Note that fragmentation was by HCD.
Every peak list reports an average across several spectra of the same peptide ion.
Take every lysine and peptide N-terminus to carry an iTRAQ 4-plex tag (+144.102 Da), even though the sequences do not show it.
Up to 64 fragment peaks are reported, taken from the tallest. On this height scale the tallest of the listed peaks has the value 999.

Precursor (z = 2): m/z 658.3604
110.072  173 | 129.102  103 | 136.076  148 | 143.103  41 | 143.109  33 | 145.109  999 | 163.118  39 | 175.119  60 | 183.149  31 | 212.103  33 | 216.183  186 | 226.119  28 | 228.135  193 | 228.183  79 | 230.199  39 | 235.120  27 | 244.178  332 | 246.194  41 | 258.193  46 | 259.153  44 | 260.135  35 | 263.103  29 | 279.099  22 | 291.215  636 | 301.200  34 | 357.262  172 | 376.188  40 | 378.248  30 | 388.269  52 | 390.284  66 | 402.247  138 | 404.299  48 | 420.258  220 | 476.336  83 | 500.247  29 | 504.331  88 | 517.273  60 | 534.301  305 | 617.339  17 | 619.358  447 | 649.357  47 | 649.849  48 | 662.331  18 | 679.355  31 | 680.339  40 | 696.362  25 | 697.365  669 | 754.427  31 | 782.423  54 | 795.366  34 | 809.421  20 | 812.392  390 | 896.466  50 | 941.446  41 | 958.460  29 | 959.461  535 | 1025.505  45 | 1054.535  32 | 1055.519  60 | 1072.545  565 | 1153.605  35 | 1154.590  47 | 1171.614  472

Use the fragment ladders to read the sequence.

With a charge of 2+, the precursor at m/z 658.3604 amounts to 1314.706 Da as a neutral molecule.

In the y series, reading runs from the C-terminus and begins at water plus a proton (19.018):
y1 291.215: +272.197 = K(+144.10)
y2 420.258: +129.043 = E
y3 534.301: +114.043 = N
y4 697.365: +163.064 = Y
y5 812.392: +115.027 = D
y6 959.461: +147.069 = F
y7 1072.545: +113.084 = L/I
Between the last y ion and the whole peptide (MH+): 243.17 = V with the terminal +144.10

Take a proton (1.007) as the start and read the b series from the N-terminus:
b1 244.178: +243.171 = V with the terminal +144.10
b2 357.262: +113.084 = L/I
b3 504.331: +147.069 = F
b4 619.358: +115.027 = D
b5 782.423: +163.065 = Y
b6 896.466: +114.043 = N
b7 1025.505: +129.039 = E
Last b -> MH+ - H2O (whole peptide): 272.20 = K(+144.10)

Matched peptide: VLFDYNEK. Calculated mass: 1314.706 Da. Caveat: nothing in these steps tells L from I.

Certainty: near certain
Peaks accounted for: Imm-Y at 136.08; cleaved tag at 145.11; a1 at 216.18; b1 at 244.18; int. FD at 263.10; int. DY at 279.10; y1 at 291.22; b2 at 357.26; int. LFD at 376.19; y2-H2O at 402.25; y2 at 420.26; a3 at 476.34; b3 at 504.33; y3-NH3 at 517.27; y3 at 534.30; b4 at 619.36; parent-H2O²⁺ at 649.36; parent-NH3²⁺ at 649.85; y4-H2O at 679.36; y4-NH3 at 680.34; y4 at 697.37; a5 at 754.43; b5 at 782.42; y5-NH3 at 795.37; y5 at 812.39; b6 at 896.47; y6-H2O at 941.45; y6 at 959.46; b7 at 1025.51; y7-H2O at 1054.54; y7-NH3 at 1055.52; y7 at 1072.55